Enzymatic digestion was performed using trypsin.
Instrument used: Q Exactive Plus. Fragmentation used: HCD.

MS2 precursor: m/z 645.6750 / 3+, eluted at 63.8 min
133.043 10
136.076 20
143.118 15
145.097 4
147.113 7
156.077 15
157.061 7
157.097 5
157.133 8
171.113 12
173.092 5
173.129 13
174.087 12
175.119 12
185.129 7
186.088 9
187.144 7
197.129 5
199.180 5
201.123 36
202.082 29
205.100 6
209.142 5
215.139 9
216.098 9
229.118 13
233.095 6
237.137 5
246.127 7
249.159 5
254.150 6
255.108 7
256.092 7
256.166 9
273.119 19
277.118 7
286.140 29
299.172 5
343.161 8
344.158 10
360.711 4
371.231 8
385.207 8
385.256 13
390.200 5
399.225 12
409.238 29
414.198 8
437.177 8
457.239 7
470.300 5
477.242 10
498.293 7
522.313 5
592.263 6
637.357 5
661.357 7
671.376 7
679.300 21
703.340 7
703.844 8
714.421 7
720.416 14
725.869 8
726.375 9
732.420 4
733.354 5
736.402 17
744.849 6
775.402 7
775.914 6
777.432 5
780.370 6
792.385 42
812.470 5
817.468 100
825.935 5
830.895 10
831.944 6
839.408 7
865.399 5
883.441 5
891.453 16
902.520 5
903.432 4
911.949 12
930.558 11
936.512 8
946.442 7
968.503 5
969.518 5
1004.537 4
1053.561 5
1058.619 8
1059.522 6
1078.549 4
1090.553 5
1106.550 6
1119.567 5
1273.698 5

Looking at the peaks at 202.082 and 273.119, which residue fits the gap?
The distance between the peaks is 71.037, which fits the residue mass of alanine (A), 71.037.

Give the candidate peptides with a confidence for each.
* NSAFEISQQLPPTHPIR	confident, 99%

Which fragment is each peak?
174.087 a2, 175.119 y1, 202.082 b2, 255.108 b3-H2O, 256.092 b3-NH3, 273.119 b3, 344.158 int SQQ, 360.711 y6 2+, 385.256 y3, 390.200 int FEI, 409.238 y7 2+, 457.239 int ISQQ, 522.313 y4, 637.357 y11 2+, 720.416 y6, 817.468 y7, 831.944 y14 2+, 930.558 y8, 1058.619 y9, 1273.698 y11

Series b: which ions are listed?
b2 and b3.

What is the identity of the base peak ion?
m/z: 817.468 | Ion: y7 | Description: the last 7 residues (PPTHPIR), charge 1+

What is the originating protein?
14-3-3 protein (GL50803_006430, E2RU97, Giardia intestinalis), residues 158 to 174.